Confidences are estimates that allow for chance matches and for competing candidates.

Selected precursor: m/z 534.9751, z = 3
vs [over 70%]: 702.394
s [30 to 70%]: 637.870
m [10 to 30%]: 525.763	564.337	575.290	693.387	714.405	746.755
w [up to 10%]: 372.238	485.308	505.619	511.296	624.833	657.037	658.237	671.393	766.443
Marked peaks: y5 2+ at 372.238, y12 3+ at 511.296, y9 2+ at 564.337, y10 2+ at 637.870, y11-H2O 2+ at 693.387, y11 2+ at 702.394, y12 2+ at 766.443
Sequence: AKEFGVIDRILWR (highly likely, 90%)
Mods: none | Elemental formula: C75H119N21O18 | Calculated mass: 1601.9042 Da | Mass error: -0.5 ppm | Residues the ladder does not order: G5-D8, R9-R13

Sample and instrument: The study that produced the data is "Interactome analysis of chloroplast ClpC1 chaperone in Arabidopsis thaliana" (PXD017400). Sample source (organism): Arabidopsis thaliana. Conditions of this sample: material: rosette leaf, StrepTactin affinity eluate. Proteolysis: trypsin. MS/MS acquired on Q Exactive.